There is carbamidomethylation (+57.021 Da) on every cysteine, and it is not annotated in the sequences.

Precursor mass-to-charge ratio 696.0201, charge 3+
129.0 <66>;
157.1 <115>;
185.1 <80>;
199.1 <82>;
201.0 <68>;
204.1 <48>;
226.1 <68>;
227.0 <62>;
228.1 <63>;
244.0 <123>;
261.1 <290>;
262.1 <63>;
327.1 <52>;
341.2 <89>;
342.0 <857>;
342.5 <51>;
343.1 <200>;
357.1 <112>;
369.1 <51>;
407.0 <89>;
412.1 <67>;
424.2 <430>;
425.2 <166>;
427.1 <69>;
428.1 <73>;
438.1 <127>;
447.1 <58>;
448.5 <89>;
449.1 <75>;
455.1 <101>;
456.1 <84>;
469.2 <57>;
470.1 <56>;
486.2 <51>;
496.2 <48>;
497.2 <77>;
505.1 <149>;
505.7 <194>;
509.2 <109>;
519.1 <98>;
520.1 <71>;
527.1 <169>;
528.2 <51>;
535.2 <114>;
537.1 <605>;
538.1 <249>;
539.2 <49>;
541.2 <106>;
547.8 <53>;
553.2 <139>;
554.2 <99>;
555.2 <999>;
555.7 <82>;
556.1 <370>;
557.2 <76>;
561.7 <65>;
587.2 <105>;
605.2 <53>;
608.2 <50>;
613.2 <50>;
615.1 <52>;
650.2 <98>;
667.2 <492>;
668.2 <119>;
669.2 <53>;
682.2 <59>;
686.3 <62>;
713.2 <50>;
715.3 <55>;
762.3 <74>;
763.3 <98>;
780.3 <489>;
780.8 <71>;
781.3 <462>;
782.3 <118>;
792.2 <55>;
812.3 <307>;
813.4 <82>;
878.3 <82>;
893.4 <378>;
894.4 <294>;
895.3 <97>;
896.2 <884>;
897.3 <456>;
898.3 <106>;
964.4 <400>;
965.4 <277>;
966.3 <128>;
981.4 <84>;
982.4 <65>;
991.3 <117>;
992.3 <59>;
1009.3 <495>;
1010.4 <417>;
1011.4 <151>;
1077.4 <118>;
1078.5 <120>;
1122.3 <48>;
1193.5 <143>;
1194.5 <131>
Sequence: HGSSSVPEDLLAIINEYGGK, probability 99%
Modified residues: none; Calculated mass: 2085.0378 Da; Error: +0.3 ppm; Bonds covered: 12 of 19; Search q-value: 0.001; Protein: Fructose-1,6-bisphosphate aldolase (Tery_4099, Q10XB7); Position in protein: 232-251; Species: Trichodesmium erythraeum; Observed mass: 2085.038 Da; Residues whose order the peaks leave open: H1-S4, S5-V6, P7-D9, G19-K20
Identified fragments: 129.0 is y1-H2O | 185.1 is b4^2 | 204.1 is y2 | 244.0 is y3-NH3 | 261.1 is y3 | 369.1 is b4 | 424.2 is y4 | 425.2 is y4 M+1 | 428.1 is a5 | 438.1 is b5-H2O | 447.1 is y8^2 | 448.5 is b9^2 | 505.7 is b10^2 | 535.2 is y5-H2O | 537.1 is b6-H2O | 538.1 is b6-H2O M+1 | 553.2 is y5 | 555.2 is b6 | 561.7 is b11^2 | 650.2 is y6-NH3 | 667.2 is y6 | 668.2 is y6 M+1 | 762.3 is y7-H2O | 763.3 is b8-H2O or y7-NH3 | 780.3 is y7 | 878.3 is b9-H2O | 893.4 is y8 | 896.2 is b9 | 897.3 is b9 M+1 | 964.4 is y9 | 965.4 is y9 M+1 | 1009.3 is b10 | 1077.4 is y10 | 1122.3 is b11 | 1193.5 is b12 | 1194.5 is b12 M+1

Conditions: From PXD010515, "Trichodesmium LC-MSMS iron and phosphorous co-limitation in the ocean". The sample material stems from Trichodesmium erythraeum IMS101. The sample: strain: IMS101. Digest: trypsin. The measurements were made on Orbitrap Fusion. Fragment masses are of low resolution, good to about 0.5 m/z.